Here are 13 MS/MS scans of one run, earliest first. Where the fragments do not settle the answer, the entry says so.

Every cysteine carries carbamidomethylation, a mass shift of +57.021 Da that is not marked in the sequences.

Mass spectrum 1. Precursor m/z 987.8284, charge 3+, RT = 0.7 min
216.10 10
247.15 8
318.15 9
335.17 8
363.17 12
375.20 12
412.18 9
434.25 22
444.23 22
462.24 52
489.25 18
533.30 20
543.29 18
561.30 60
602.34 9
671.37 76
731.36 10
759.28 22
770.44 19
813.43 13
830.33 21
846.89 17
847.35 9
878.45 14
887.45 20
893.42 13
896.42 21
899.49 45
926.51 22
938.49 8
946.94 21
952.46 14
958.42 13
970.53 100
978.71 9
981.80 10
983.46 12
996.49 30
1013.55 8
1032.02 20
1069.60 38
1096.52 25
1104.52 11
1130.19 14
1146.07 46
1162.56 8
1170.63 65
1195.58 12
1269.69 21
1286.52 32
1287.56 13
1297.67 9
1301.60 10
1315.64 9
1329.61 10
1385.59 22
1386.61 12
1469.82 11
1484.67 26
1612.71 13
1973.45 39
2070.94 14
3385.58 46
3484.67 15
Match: RNDEEDAKEELYSLVTVAEVPQEGLK
Conf.: 90%
Alternative assignments: n/a
What each peak is:
412.18,internal PQEG
671.37,y_6
759.28,b_6
770.44,y_7
830.33,b_7
846.89,b_14(2+)
896.42,b_15(2+)
899.49,y_8
946.94,b_16(2+)
958.42,b_8
970.53,y_9
996.49,b_17(2+)
1032.02,b_18(2+)
1069.60,y_10
1096.52,b_19(2+)
1146.07,b_20(2+)
1170.63,y_11
1269.69,y_12
1301.60,a_11
1329.61,b_11
1469.82,y_14

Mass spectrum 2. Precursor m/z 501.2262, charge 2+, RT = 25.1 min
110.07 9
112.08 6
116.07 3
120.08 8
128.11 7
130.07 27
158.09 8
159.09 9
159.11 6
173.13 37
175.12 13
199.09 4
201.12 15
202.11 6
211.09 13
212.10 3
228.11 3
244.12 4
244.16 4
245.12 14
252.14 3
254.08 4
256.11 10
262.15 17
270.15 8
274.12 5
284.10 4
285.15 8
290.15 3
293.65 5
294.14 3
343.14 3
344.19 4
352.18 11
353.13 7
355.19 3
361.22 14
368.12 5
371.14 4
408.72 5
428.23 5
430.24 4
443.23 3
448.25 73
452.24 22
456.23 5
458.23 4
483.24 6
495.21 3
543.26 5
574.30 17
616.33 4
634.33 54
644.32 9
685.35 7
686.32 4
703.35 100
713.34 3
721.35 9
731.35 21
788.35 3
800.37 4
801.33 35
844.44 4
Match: SLS(+79.97)WSVSR
Conf.: 99%
Alternative assignments: n/a
What each peak is:
158.09,y_1-NH3
159.09,imm. W
173.13,a_2
175.12,y_1
201.12,b_2
245.12,y_2-NH3
262.15,y_2
270.15,b_3-H3PO4
344.19,y_3-NH3
352.18,y_6-H3PO4(2+)
361.22,y_3
368.12,b_3
408.72,y_7-H3PO4(2+)
430.24,y_4-H2O
448.25,y_4
452.24,parent-H3PO4(2+)
456.23,b_4-H3PO4
543.26,b_5-H3PO4
616.33,y_5-H2O
634.33,y_5
703.35,y_6-H3PO4
801.33,y_6

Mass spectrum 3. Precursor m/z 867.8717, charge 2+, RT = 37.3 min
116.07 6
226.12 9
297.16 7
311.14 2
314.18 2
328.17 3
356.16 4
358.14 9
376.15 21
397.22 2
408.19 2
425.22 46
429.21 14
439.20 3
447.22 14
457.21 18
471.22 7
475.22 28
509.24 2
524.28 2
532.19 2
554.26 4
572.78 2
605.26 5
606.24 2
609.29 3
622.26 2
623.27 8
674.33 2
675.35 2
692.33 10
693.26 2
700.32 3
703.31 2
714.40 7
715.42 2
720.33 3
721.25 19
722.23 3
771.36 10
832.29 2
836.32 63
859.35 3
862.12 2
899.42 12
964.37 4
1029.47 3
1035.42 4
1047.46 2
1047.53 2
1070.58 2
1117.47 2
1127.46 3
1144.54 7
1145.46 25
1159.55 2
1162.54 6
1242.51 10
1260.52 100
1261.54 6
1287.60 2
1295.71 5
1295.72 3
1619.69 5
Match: (-17.03)-QYTVPQAQPST(+79.97)PSGNP
Conf.: 70%
Alternative assignments: (-17.03)-QYTVPQAQPS(+79.97)TPSGNP, 15%; none of these, 15%
Too few site-determining ions to place the modification firmly.
What each peak is (top candidate):
116.07,y_1
226.12,internal PQ
297.16,internal PQA
356.16,y_4-H2O
358.14,b_3-H2O
376.15,b_3
425.22,internal PQAQ
447.22,a_4
457.21,b_4-H2O
471.22,y_5
475.22,b_4
554.26,b_5-H2O
700.32,b_6
721.25,y_7-H2O
722.23,y_7-NH3
771.36,b_7
836.32,y_8
859.35,parent-NH3(2+)
899.42,b_8
964.37,y_9
1035.42,y_10
1145.46,y_11-H2O
1162.54,y_12-H3PO4
1242.51,y_12-H2O
1260.52,y_12
1619.69,b_15

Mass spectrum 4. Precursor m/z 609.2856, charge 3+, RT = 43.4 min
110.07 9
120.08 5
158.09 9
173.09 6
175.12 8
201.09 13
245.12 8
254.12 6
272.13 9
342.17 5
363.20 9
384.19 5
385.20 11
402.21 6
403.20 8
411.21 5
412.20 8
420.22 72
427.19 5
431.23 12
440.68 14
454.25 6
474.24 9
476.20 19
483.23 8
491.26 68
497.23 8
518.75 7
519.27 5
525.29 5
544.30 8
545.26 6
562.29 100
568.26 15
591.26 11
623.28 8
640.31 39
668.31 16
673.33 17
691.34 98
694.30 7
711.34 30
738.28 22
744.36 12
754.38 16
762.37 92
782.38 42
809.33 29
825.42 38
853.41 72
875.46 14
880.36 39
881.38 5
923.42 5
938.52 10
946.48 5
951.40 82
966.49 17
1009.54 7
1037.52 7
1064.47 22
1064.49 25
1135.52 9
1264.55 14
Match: ADS(+79.97)RLDAAALAEAAGTSR
Conf.: 99%
Alternative assignments: n/a
What each peak is:
158.09,y_1-NH3
175.12,y_1
245.12,y_2-NH3
363.20,y_3
402.21,y_4-H2O
403.20,y_4-NH3
412.20,b_4-H3PO4
420.22,y_4
440.68,b_8(2+)
476.20,b_9(2+)
491.26,y_5
519.27,b_11-H3PO4(2+)
525.29,b_5-H3PO4
562.29,y_6
568.26,b_11(2+)
640.31,b_6-H3PO4
668.31,b_13(2+)
673.33,y_7-H2O
691.34,y_7
711.34,b_7-H3PO4
738.28,b_6
744.36,y_8-H2O
762.37,y_8
782.38,b_8-H3PO4
809.33,b_7
853.41,b_9-H3PO4
875.46,y_9
880.36,b_8
946.48,y_10
951.40,b_9
966.49,b_10-H3PO4
1037.52,b_11-H3PO4
1064.47,b_10
1135.52,b_11
1264.55,b_12

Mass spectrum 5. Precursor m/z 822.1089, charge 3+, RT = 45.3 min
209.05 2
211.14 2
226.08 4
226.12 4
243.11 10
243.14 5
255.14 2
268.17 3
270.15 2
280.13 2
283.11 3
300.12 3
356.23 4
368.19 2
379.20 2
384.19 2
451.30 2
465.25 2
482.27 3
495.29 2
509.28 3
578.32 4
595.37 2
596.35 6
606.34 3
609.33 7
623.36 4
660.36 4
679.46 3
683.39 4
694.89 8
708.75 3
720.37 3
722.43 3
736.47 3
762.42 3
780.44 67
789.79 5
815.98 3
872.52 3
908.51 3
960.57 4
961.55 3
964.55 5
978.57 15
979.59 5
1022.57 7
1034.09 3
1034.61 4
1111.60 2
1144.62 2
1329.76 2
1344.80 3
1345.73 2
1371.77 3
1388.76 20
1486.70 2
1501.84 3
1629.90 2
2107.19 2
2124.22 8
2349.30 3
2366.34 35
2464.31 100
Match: NQGPLINKIPS(+79.97)SINKPSPINPR
Conf.: 55%
Alternative assignments: NQGPLINKIPSS(+79.97)INKPSPINPR, 40%
Too few site-determining ions to place the modification firmly.
What each peak is (top candidate):
226.08,b_2-NH3
243.11,b_2
243.14,internal NK
255.14,y_2-NH3
300.12,b_3
356.23,internal INK
482.27,y_4-NH3
596.35,y_5
623.36,b_6
683.39,y_6
694.89,y_13-H3PO4(2+)
720.37,b_7-NH3
762.42,y_7-H2O
780.44,y_7
908.51,y_8
960.57,b_9-H2O
961.55,b_9-NH3
978.57,b_9
1022.57,y_9
1034.09,y_19-H3PO4(2+)
1111.60,y_20(2+)
1144.62,b_11-H3PO4
1388.76,y_13-H3PO4
1501.84,y_14-H3PO4
2124.22,y_20-H3PO4
2464.31,parent

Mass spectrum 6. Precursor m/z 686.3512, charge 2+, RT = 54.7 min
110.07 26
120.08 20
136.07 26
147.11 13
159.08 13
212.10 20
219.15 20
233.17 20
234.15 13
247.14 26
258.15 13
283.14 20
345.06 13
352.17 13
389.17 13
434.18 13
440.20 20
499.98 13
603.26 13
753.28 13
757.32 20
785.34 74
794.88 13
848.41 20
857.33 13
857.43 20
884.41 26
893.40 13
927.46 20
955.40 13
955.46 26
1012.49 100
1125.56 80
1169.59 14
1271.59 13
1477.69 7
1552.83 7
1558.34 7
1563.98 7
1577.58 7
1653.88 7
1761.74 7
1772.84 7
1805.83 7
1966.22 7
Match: VFLGAVSEYCVK
Conf.: 99%
Alternative assignments: n/a
What each peak is:
120.08,imm. F
136.07,imm. Y
147.11,y_1
219.15,a_2
247.14,b_2
785.34,y_6
884.41,y_7
955.46,y_8
1012.49,y_9
1125.56,y_10

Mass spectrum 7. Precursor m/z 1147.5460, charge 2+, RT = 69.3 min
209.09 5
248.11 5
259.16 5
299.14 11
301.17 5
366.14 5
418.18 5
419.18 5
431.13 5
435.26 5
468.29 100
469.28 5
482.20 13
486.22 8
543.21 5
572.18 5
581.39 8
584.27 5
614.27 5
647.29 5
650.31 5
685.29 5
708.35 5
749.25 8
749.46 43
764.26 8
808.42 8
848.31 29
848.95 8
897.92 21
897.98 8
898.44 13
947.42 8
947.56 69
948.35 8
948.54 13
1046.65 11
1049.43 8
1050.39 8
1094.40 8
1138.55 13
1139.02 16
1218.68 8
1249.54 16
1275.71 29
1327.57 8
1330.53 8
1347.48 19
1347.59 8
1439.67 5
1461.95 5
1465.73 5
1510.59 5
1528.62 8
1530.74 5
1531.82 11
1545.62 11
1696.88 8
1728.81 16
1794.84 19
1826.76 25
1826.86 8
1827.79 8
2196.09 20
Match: (+42.01)-AANSNPS(+79.97)PSAGGDVPTPALPPVR
Conf.: 80%
Alternative assignments: (+42.01)-AANS(+79.97)NPSPSAGGDVPTPALPPVR, 15%
Too few site-determining ions to place the modification firmly.
What each peak is (top candidate):
299.14,b_3
468.29,y_4
482.20,b_5-H2O
581.39,y_5
749.46,y_7
764.26,b_7
848.95,y_18-H3PO4(2+)
947.56,y_9
948.35,b_9
1046.65,y_10
1138.55,parent-H2O(2+)
1139.02,parent-NH3(2+)
1218.68,y_12
1249.54,b_14-H3PO4
1275.71,y_13
1528.62,b_16-NH3
1545.62,b_16
1696.88,y_18-H3PO4
1728.81,b_19-H3PO4

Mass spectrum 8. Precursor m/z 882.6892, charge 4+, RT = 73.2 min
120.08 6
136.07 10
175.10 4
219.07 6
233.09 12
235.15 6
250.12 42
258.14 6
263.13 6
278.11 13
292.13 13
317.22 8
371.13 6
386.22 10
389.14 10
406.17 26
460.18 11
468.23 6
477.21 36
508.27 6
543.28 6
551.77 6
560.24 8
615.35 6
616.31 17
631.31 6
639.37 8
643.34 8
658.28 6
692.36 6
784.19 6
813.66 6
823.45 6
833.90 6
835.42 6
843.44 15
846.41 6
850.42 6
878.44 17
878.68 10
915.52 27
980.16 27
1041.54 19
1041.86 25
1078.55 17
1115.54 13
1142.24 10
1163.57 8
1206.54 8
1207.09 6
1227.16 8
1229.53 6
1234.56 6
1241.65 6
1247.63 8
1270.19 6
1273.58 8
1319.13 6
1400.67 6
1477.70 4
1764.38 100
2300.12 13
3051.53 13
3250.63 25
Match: NYQAISTISHISFAEDESVS(+79.97)PKKPTSIAEVAK
Conf.: 65%
Alternative assignments: NYQAISTISHISFAEDES(+79.97)VSPKKPTSIAEVAK, 15%; NYQAISTISHIS(+79.97)FAEDESVSPKKPTSIAEVAK, 10%
Too few site-determining ions to place the modification firmly.
What each peak is (top candidate):
136.07,imm. Y
250.12,a_2
292.13,internal YQ
317.22,y_3
389.14,b_3-NH3
406.17,b_3
460.18,b_4-NH3
477.21,b_4
878.44,parent-NH3(4+)
915.52,y_9
980.16,y_27(3+)
1041.54,y_29(3+)
1115.54,b_10
1207.09,y_22(2+)
1234.56,b_22-NH3(2+)
1319.13,y_24(2+)
1400.67,b_26-H3PO4(2+)
1764.38,parent(2+)
2300.12,y_21
3051.53,y_28
3250.63,y_30

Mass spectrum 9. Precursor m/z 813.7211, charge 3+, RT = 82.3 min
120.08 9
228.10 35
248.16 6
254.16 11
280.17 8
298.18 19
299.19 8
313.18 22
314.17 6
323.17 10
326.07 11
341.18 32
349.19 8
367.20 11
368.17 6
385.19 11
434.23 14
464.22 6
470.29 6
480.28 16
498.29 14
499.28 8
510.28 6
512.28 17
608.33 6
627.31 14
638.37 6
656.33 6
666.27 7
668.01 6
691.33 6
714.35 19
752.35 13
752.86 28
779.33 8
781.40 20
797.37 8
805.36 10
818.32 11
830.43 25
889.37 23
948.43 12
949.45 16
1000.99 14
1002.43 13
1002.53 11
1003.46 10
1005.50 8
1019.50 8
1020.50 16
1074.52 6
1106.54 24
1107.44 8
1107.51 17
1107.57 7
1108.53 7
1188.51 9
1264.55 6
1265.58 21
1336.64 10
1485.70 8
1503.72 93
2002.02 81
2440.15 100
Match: S(+79.97)ASLPVTSIPAASASASFSDSLHR
Conf.: 65%
Alternative assignments: SAS(+79.97)LPVTSIPAASASASFSDSLHR, 25%
Too few site-determining ions to place the modification firmly.
What each peak is (top candidate):
120.08,imm. F
228.10,b_3-H3PO4
326.07,b_3
341.18,b_4-H3PO4
498.29,internal PVTSI
512.28,y_4
627.31,y_5
714.35,y_6
752.35,y_15(2+)
805.36,b_8-H2O
1000.99,y_20(2+)
1019.50,y_9
1106.54,y_10
1485.70,y_15-H2O
1503.72,y_15

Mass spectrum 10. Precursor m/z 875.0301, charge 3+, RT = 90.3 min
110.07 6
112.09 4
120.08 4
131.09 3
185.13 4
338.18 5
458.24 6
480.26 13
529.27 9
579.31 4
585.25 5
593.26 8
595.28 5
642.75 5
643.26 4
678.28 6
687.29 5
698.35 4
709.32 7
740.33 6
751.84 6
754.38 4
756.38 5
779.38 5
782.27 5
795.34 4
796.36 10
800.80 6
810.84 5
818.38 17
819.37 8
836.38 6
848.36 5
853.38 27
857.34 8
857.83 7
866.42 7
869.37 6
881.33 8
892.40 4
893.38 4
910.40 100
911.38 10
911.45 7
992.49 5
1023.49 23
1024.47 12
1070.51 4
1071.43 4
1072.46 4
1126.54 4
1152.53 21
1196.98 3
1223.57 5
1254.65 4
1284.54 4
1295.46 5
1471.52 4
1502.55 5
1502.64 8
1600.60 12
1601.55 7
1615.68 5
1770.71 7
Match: DSFSRFDS(+79.97)FGSSAELGGSNDTFGR
Conf.: 40%
Alternative assignments: DSFSRFDSFGS(+79.97)SAELGGSNDTFGR, 15%; DSFS(+79.97)RFDSFGSSAELGGSNDTFGR, 10%; DSFSRFDSFGSS(+79.97)AELGGSNDTFGR, 10%; none of these, 25%
Too few site-determining ions to place the modification firmly.
What each peak is (top candidate):
120.08,imm. F
480.26,y_4
593.26,b_5
595.28,y_5
687.29,b_13-H3PO4(2+)
709.32,y_6
740.33,b_6
796.36,y_7
800.80,b_14(2+)
853.38,y_8
857.34,b_15(2+)
869.37,parent-NH3(3+)
892.40,y_9-H2O
893.38,y_9-NH3
910.40,y_9
1023.49,y_10
1152.53,y_11
1223.57,y_12
1295.46,b_11-H2O
1502.64,b_14-H3PO4
1600.60,b_14
1615.68,b_15-H3PO4
1770.71,b_16

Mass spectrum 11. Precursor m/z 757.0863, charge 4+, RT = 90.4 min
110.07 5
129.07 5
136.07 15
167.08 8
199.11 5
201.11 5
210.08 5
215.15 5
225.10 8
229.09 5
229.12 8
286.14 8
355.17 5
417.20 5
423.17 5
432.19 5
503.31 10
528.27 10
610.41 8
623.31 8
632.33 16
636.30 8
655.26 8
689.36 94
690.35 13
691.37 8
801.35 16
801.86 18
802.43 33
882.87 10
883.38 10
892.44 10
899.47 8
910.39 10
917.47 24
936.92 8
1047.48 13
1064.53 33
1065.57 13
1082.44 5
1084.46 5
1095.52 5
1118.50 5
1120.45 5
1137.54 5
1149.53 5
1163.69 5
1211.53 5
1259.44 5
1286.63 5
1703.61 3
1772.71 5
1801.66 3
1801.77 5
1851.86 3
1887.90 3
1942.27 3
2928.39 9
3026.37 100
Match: GGAS(+79.97)PPWRDDDRDGHYVFDLGENLTR
Conf.: 90%
Alternative assignments: n/a
What each peak is:
632.33,y_5
636.30,y_16(3+)
689.36,y_6
801.35,b_15-H3PO4(2+)
802.43,y_7
882.87,b_16-H3PO4(2+)
899.47,y_8-H2O
917.47,y_8
1064.53,y_9

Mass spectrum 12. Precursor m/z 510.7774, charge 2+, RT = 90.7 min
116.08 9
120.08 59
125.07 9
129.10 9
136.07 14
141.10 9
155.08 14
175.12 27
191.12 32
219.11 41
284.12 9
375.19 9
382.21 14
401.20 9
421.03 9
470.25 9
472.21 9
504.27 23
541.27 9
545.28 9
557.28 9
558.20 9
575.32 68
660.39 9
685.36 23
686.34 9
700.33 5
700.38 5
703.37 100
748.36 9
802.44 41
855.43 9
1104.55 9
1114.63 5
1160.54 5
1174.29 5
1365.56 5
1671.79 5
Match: AFVQATVER
Conf.: 99%
Alternative assignments: n/a
What each peak is:
120.08,imm. F
175.12,y_1
191.12,a_2
219.11,b_2
401.20,internal ATVE
504.27,y_4
575.32,y_5
685.36,y_6-H2O
686.34,y_6-NH3
700.38,b_7-NH3
703.37,y_6
802.44,y_7

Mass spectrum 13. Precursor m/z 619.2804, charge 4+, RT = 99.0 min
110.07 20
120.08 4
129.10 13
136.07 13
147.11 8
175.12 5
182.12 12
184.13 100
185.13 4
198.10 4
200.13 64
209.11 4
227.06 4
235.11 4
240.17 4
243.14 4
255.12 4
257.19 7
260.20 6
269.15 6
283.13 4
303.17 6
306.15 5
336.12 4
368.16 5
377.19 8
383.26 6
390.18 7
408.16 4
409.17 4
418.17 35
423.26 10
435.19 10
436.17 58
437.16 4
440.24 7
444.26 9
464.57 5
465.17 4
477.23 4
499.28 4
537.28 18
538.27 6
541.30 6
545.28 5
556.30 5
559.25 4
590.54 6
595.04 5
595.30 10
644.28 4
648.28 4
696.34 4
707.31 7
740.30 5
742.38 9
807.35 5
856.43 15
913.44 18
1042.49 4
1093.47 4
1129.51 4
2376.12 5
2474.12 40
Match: KKPSGGS(+79.97)HGGKDESEGGGFGDYLK
Conf.: 45%
Alternative assignments: KKPS(+79.97)GGSHGGKDESEGGGFGDYLK, 35%; KKPSGGSHGGKDES(+79.97)EGGGFGDYLK, 10%
Too few site-determining ions to place the modification firmly.
What each peak is (top candidate):
110.07,imm. H
129.10,b_2(2+)
136.07,imm. Y
147.11,y_1
240.17,b_2-NH3
257.19,b_2
260.20,y_2
423.26,y_3
559.25,b_17(3+)
595.30,y_5
742.38,y_6
856.43,y_8
913.44,y_9
1042.49,y_10
1129.51,y_11

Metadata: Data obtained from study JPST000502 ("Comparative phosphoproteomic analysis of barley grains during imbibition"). Embryos from imbibed half-grains were extracted in 8 M urea, digested with Lys-C and trypsin, and SDB-XC desalted. Phosphopeptides were enriched by HAMMOC titania tips and analysed by LC-MS/MS on a TripleTOF 5600. Recorded for this sample: organism: Hordeum vulgare; strain: Golden Promise; material: embryo; extract: phosphopeptide enrichment (HAMMOC, titania). Proteins were subjected to digestion with trypsin. Instrument = TripleTOF 5600.